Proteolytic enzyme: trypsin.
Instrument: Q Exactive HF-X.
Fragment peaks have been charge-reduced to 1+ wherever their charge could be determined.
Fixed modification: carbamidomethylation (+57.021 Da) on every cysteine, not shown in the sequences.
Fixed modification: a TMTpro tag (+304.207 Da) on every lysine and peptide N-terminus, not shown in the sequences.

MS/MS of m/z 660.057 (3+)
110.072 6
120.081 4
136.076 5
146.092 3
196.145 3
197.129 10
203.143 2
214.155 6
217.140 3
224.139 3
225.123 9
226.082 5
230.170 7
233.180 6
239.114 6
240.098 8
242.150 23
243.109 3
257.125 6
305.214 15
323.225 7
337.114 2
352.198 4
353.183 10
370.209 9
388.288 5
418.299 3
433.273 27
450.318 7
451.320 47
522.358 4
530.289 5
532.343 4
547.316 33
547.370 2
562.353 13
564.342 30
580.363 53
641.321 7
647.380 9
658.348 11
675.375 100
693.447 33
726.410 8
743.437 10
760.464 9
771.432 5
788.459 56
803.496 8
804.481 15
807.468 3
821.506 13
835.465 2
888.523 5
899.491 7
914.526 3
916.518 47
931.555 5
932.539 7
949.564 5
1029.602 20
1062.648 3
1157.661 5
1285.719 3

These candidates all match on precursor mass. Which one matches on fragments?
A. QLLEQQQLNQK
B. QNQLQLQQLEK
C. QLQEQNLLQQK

Choose B, QNQLQLQQLEK. Totals of matched b and y ions: 3 for A, 14 for B and 2 for C.

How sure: 0.99
Ion assignments:
214.155  int. QL-CO
242.150  int. QL
243.109  int. NQ
257.125  int. QQ
305.214  cleaved tag
370.209  int. QLQ
433.273  b1
451.320  y1
530.289  b2-NH3
547.316  b2
562.353  y2-H2O
580.363  y2
647.380  a3
658.348  b3-NH3
675.375  b3
693.447  y3
760.464  a4
771.432  b4-NH3
788.459  b4
803.496  y4-H2O
804.481  y4-NH3
821.506  y4
888.523  a5
899.491  b5-NH3
916.518  b5
931.555  y5-H2O
932.539  y5-NH3
949.564  y5
1029.602  b6
1062.648  y6
1157.661  b7
1285.719  b8